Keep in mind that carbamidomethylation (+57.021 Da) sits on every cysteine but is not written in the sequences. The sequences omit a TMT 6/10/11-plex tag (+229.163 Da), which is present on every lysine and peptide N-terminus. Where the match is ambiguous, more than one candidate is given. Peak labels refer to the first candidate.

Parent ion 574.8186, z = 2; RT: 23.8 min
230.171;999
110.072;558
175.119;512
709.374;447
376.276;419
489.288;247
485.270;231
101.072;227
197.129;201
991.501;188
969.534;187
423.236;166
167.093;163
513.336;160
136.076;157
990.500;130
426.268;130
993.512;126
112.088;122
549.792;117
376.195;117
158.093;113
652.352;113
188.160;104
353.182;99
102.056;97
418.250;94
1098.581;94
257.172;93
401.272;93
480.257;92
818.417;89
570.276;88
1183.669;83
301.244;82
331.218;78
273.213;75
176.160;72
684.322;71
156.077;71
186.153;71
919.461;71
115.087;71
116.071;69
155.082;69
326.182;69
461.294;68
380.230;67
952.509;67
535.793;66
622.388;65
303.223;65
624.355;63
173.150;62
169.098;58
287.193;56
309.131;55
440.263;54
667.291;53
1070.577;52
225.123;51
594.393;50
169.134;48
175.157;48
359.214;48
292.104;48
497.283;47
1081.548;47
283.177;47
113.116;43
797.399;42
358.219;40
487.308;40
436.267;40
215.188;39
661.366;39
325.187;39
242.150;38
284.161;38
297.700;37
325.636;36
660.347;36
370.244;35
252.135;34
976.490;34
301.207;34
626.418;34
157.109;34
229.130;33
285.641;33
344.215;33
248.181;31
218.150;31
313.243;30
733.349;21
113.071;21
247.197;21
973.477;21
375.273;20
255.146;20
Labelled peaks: y1 at 175.119; y4 at 440.263; y5 at 497.283; y6 at 660.347; y8 at 818.417; b1 at 331.218; b2 at 418.250; b3 at 489.288; b4 at 652.352; b5 at 709.374; y1-H2O at 157.109; y1-NH3 at 158.093; y2-NH3 at 229.130; y3-NH3 at 326.182; y4-NH3 at 423.236; y5-NH3 at 480.257; a1 at 303.223; a3 at 461.294; a4 at 624.355; internal GPP at 252.135; imm(R-NH3) at 112.088; imm(Y) at 136.076; cleaved tag at 230.171
Candidate: TSAYGPPAR
Estimated confidence: 0.99
Alternatives: none
Elemental formula: C48[13C]4H82N13[15N]O15; Monoisotopic mass: 1147.6189 Da; Mass error: +3.3 ppm; Intensity explained: 37%; Protein's organism: Mus musculus

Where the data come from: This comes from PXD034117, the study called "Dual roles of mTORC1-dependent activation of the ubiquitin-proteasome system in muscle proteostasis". The analysed material came from Mus musculus. Experimental condition: material: skeletal muscle. The proteins were cleaved with trypsin. Spectra from Q Exactive HF.